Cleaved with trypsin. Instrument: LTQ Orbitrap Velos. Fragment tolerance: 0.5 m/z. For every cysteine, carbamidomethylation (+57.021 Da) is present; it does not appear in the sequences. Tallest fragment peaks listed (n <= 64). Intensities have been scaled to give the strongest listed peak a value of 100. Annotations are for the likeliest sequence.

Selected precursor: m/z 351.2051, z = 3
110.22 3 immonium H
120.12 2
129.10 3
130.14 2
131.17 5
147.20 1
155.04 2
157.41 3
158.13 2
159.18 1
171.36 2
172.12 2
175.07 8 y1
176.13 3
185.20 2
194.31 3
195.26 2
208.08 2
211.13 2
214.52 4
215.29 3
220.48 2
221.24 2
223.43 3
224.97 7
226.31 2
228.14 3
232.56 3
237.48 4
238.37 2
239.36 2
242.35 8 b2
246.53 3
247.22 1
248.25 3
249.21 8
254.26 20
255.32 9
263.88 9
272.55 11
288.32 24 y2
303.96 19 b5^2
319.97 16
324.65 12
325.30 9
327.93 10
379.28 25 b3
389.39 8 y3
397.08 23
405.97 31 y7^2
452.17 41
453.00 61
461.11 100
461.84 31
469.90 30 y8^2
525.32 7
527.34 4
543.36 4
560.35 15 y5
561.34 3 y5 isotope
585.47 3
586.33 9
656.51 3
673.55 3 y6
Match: LQHINGTIR (prob. 99%)
PTMs: none
Error: +0.0 ppm
Intensity explained: 28%
Neutral mass: 1050.593 Da
Residues the ladder does not order: none